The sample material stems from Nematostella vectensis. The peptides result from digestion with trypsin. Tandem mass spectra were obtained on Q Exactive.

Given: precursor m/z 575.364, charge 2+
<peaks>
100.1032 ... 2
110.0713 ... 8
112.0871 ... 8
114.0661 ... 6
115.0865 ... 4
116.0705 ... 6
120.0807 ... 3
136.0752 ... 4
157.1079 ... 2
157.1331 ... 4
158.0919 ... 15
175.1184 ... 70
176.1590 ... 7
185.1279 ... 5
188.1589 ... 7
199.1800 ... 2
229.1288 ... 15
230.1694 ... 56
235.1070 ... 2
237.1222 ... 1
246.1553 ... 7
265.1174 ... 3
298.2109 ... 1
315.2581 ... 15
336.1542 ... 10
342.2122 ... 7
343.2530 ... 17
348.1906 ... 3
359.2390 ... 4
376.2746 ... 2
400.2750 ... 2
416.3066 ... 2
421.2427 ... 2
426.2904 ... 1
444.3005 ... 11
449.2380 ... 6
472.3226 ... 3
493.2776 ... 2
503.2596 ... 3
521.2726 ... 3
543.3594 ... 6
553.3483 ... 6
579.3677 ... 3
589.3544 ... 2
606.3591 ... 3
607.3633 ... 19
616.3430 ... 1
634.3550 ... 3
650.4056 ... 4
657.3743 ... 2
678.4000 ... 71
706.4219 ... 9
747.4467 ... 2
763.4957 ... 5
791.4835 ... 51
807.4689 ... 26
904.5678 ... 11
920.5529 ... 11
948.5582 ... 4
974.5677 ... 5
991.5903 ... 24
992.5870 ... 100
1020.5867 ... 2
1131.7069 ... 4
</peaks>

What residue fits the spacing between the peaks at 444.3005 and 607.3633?
The spacing comes out at 163.0628. That corresponds to tyrosine (Y), residue mass 163.0633.

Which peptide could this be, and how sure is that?
(tmt)-LTYAIIAR
How sure: 0.99

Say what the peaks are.
ion	m/z
y1	175.1184
y2	246.1553
y3	359.2390
y4	472.3226
y5	543.3594
y6	706.4219
y7	807.4689
b1	343.2530
b2	444.3005
b3	607.3633
b4	678.4000
b5	791.4835
b6	904.5678
y1-H2O	157.1079
y1-NH3	158.0919
y2-NH3	229.1288
y3-NH3	342.2122
b2-H2O	426.2904
b3-H2O	589.3544
a1	315.2581
a2	416.3066
a3	579.3677
a4	650.4056
AI-CO internal	157.1331
AI internal	185.1279
YA internal	235.1070
TY-CO internal	237.1222
TY internal	265.1174
AII internal	298.2109
TYA internal	336.1542
YAI internal	348.1906
TYAI internal	449.2380
R-NH3 immonium	112.0871
Y immonium	136.0752
whole tag	230.1694